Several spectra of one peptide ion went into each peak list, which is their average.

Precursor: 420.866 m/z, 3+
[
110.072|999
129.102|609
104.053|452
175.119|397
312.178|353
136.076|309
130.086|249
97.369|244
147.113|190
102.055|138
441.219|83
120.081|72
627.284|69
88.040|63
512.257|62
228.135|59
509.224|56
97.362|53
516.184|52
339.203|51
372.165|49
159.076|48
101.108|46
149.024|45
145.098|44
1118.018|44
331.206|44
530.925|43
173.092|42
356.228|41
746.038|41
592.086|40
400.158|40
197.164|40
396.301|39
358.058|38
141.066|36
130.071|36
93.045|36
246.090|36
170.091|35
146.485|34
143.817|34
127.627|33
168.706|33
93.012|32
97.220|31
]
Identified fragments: 101.108 a1 | 102.055 imm E | 104.053 imm M | 110.072 imm H | 175.119 y1 | 228.135 LN internal | 246.090 NM internal | 312.178 y2 | 339.203 b3-NH3 | 356.228 b3 | 441.219 y3 | 512.257 y4 | 627.284 y5
Best hit: KLNMM[Oxidation]N[Deamidated]AEHR (confidence 65%) / KLNM[Oxidation]MN[Deamidated]AEHR (confidence 35%)
Localization is not certain.
Taxon: Escherichia coli

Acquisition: The sample material stems from Escherichia coli. MS/MS fragmentation: HCD.